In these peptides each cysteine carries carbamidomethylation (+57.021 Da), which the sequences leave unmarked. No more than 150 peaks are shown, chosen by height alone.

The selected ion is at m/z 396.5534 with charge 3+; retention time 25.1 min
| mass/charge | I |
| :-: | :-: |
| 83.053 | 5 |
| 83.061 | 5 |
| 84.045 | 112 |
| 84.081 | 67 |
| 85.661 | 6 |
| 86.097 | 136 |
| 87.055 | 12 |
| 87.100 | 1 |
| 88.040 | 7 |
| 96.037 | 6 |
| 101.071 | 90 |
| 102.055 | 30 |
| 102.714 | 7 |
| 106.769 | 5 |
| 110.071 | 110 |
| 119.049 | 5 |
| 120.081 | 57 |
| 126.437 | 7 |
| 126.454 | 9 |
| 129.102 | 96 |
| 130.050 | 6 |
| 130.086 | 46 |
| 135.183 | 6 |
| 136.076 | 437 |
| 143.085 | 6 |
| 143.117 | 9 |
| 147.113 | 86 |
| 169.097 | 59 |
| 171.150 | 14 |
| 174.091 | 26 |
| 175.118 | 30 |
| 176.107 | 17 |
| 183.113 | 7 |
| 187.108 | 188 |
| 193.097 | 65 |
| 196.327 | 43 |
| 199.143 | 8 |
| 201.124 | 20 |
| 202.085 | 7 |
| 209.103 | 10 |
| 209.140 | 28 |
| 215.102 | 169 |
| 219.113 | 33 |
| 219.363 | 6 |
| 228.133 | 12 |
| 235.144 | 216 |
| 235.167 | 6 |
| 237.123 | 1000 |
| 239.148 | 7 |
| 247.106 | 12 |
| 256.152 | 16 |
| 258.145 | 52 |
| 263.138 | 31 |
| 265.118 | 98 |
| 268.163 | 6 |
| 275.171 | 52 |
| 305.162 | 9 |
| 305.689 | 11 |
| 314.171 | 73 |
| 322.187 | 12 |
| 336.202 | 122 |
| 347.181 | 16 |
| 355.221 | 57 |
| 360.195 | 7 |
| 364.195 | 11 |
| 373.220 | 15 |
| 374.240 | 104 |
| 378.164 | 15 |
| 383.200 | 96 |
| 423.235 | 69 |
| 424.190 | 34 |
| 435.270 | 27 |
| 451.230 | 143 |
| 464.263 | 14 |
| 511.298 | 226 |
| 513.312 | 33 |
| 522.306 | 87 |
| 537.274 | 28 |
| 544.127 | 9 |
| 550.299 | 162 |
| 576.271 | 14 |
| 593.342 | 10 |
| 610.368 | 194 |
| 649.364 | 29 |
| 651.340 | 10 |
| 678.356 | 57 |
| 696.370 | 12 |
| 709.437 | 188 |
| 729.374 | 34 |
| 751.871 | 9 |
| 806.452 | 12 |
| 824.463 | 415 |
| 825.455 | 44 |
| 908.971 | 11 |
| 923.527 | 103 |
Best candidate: TYVDVVHVQK (prob. 0.99)
Precursor mass error: +3.2 ppm
Bonds covered: 8 of 9
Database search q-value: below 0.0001
Species: Sordaria macrospora
Neutral mass: 1186.638 Da
Interpreted peaks: 147.113 is y1; 275.171 is y2; 374.240 is y3; 511.298 is y4; 256.152 is y4 2+; 610.368 is y5; 305.689 is y5 2+; 709.437 is y6; 355.221 is y6 2+; 824.463 is y7; 923.527 is y8; 265.118 is b2; 129.102 is y1-H2O; 130.086 is y1-NH3; 258.145 is y2-NH3; 593.342 is y5-NH3; 806.452 is y7-H2O; 247.106 is b2-H2O; 237.123 is a2; 171.150 is internal VV-CO; 187.108 is internal VD-CO; 199.143 is internal VV; 215.102 is internal VD; 228.133 is internal VQ; 235.144 is internal YV-CO; 263.138 is internal YV; 314.171 is internal VDV; 336.202 is internal VVH; 378.164 is internal YVD; 435.270 is internal VVHV; 451.230 is internal DVVH; 464.263 is internal VHVQ; 84.045 is imm. Q-NH3; 84.081 is imm. K-NH3; 88.040 is imm. D; 101.071 is imm. Q; 110.071 is imm. H; 136.076 is imm. Y

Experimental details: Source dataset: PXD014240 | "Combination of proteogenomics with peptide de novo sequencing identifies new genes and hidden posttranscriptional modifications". Organism(s): Sordaria macrospora. Sample details: strain: R19027 (wild type); genotype: wild type; genome: PRJNA391581; material: mycelium; time: 7 days; medium: BMM liquid medium; method: trypsin digestion, pH 8. Proteolytic enzyme: trypsin.